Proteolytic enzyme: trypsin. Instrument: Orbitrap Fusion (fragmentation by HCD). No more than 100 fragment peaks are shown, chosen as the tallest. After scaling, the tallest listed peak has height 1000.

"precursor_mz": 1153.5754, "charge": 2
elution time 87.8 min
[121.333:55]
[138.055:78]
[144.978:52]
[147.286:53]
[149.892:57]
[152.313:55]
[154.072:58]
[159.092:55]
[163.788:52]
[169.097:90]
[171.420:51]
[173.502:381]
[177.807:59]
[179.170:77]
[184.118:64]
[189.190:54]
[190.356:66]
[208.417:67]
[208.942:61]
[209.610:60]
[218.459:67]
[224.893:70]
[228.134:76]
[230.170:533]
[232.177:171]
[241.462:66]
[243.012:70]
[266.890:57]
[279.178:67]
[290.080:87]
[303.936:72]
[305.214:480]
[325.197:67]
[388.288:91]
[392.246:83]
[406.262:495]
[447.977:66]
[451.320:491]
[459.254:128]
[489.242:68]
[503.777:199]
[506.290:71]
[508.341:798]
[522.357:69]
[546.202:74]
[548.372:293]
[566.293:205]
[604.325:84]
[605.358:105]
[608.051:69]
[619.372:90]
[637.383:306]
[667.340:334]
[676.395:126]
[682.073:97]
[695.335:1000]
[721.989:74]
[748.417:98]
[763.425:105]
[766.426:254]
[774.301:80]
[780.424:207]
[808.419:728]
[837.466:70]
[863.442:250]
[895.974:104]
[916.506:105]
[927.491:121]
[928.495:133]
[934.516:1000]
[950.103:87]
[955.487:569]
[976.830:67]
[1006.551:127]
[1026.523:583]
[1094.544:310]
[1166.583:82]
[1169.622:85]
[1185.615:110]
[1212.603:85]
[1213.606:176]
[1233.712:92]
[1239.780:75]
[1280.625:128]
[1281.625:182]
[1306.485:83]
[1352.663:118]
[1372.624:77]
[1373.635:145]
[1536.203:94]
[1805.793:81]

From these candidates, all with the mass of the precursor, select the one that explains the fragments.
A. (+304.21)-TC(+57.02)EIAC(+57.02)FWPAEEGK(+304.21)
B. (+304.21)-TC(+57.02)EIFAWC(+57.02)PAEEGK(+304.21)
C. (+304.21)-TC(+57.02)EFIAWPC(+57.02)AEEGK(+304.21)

Answer B: (+304.21)-TC(+57.02)EIFAWC(+57.02)PAEEGK(+304.21).

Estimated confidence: 0.99
Fragment annotation: 159.092 is imm W, 169.097 is int. PA, 290.080 is int. C(+57.02)E, 305.214 is intact tag, 406.262 is b1+, 451.320 is y1+, 508.341 is y2+, 566.293 is b2+, 619.372 is y3-H2O+, 637.383 is y3+, 667.340 is a3+, 695.335 is b3+, 748.417 is y4-H2O+, 766.426 is y4+, 780.424 is a4+, 808.419 is b4+, 837.466 is y5+, 916.506 is y6-H2O+, 927.491 is a5+, 928.495 is a5+ isotope, 934.516 is y6+, 955.487 is b5+, 1026.523 is b6+, 1094.544 is y7+, 1212.603 is b7+, 1280.625 is y8+, 1281.625 is y8+ isotope, 1372.624 is b8+